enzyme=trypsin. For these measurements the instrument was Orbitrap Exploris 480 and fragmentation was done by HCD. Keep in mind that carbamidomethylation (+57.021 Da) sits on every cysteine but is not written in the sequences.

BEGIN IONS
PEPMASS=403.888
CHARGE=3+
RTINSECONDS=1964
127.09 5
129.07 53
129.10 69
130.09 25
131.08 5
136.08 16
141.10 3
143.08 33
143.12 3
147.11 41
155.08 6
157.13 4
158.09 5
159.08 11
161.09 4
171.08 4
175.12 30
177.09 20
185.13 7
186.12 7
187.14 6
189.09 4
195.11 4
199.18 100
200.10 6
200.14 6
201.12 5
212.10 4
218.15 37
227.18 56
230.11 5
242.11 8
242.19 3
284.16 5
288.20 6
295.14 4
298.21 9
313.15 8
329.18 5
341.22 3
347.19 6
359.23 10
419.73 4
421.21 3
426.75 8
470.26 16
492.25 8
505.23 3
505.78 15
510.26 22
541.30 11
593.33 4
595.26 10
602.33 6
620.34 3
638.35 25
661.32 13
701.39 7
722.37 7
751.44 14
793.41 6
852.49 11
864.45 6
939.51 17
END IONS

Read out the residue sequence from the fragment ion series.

The precursor ion (m/z 403.888, charge 3+) has a neutral mass of 1208.642 Da.

y ladder (C-terminus first), start = water + proton (19.018):
y1 147.11: +128.09 = K
y2 218.15: +71.04 = A
y3 347.19: +129.04 = E
y4 510.26: +163.07 = Y
y5 638.35: +128.09 = K
y6 751.44: +113.09 = L/I
y7 852.49: +101.05 = T
y8 939.51: +87.02 = S
Difference between MH+ and the last y ion: 270.14 = a gap consistent with N + R

The b series is read from the N-terminus and starts from a proton (1.007):
b? 129.07: +128.06 = a gap consistent with Q, or A + G
b? 200.10: +71.03 = A

Given the precursor mass, the b ion at 200.10 and the y ion at 939.51 break bonds that are 71.05 apart: A

That gives {128.06}AASTLKYEAK; these steps do not settle the rest. Each L may be isoleucine.

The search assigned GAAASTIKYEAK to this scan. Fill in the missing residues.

128.06 = GA (calculated 128.059)
Calculated mass 1208.640 Da; observed 1208.642 Da.

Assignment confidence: 0.99
What each peak is: 129.07 [b2]; 129.10 [y1-H2O]; 130.09 [y1-NH3]; 136.08 [immonium Y]; 147.11 [y1]; 200.10 [b3]; 200.14 [y2-H2O]; 201.12 [y2-NH3]; 212.10 [int. AAS-H2O]; 218.15 [y2]; 230.11 [int. AAS]; 329.18 [y3-H2O]; 347.19 [y3]; 426.75 [y7++]; 470.26 [y8++]; 492.25 [y4-H2O]; 505.78 [y9++]; 510.26 [y4]; 541.30 [y10++]; 620.34 [y5-H2O]; 638.35 [y5]; 751.44 [y6]; 852.49 [y7]; 939.51 [y8]